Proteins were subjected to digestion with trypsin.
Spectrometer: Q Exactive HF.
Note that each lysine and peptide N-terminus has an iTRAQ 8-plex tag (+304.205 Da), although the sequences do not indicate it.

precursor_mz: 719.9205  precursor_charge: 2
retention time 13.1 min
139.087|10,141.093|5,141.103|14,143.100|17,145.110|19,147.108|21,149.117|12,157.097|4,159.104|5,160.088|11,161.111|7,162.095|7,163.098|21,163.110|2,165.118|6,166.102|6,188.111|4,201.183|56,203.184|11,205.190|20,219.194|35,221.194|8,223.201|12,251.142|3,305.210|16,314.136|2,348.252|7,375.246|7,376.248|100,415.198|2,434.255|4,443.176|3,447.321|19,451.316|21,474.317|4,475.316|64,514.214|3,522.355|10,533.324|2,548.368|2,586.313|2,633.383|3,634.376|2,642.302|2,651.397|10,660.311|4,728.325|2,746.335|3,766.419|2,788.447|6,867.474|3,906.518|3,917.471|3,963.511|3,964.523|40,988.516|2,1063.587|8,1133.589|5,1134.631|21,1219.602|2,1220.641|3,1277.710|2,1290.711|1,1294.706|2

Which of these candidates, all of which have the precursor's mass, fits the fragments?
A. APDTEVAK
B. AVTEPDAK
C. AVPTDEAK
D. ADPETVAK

(C)
b and y ions that find a matching peak: 6 for A, 8 for B, 12 for C and 6 for D.

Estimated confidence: 0.99
Peak assignments:
  376.25 b1
  475.32 b2
  964.52 y6
  451.32 y1
  447.32 a2
  305.21 tag ion
  522.36 y2
  651.40 y3
  1063.59 y7
  348.25 a1
  788.45 b5
  917.47 b6
  514.21 int(PTDEA)
  443.18 int(PTDE)
  633.38 y3-H2O
  867.47 y5
  766.42 y4
  314.14 int(PTD)
  988.52 b7
  634.38 y3-NH3